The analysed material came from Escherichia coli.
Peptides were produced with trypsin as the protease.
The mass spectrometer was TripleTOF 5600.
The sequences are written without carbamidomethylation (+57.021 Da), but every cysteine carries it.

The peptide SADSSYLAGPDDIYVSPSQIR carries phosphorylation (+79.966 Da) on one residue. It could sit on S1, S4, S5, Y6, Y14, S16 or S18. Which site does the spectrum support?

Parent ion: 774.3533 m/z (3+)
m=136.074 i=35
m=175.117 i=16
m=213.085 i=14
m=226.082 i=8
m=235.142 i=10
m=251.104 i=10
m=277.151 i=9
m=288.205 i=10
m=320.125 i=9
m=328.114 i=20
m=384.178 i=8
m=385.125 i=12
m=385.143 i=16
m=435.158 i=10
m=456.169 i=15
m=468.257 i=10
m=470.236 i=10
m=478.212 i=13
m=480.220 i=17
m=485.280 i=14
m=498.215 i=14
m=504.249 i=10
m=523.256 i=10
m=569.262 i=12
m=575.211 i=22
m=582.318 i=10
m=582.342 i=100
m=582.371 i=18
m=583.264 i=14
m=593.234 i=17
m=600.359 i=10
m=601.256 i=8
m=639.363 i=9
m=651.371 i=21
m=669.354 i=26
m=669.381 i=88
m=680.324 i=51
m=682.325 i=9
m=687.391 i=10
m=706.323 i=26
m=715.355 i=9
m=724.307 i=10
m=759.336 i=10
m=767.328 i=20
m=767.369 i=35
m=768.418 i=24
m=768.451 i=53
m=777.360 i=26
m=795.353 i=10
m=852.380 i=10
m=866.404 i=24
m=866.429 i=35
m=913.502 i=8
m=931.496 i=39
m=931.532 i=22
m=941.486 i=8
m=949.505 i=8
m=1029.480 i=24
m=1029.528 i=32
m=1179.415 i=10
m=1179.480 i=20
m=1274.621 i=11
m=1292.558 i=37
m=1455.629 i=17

The modified residue is S18: SADSSYLAGPDDIYVSPS[Phospho]QIR. Putting the modification on S18 matches y4 at 583.264 and y5 at 680.324; putting it on S16 does not. When tested against y5 at 680.324, y7 at 866.404 and b14 at 1455.629, the placement at S18 holds and the placement at Y14 does not. A fit to y5 at 680.324, y7 at 866.404 and b13 at 1292.558 is obtained with S18 and not with Y6.

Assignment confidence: 99%
Fragment ions:
- 582.342: y5-H3PO4
- 669.381: y6-H3PO4
- 768.451: y7-H3PO4
- 680.324: y5
- 931.496: y8-H3PO4
- 1292.558: b13
- 136.074: imm Y
- 866.404: y7
- 1029.480: y8
- 328.114: int. PDD
- 1179.480: b12
- 1455.629: b14
- 175.117: y1
- 485.280: y4-H3PO4
- 213.085: int. PD
- 583.264: y4
- 1274.621: y11-H3PO4
- 288.205: y2
- 724.307: b7
- 251.104: int. SY
- 795.353: b8
- 852.380: b9
- 384.178: y6++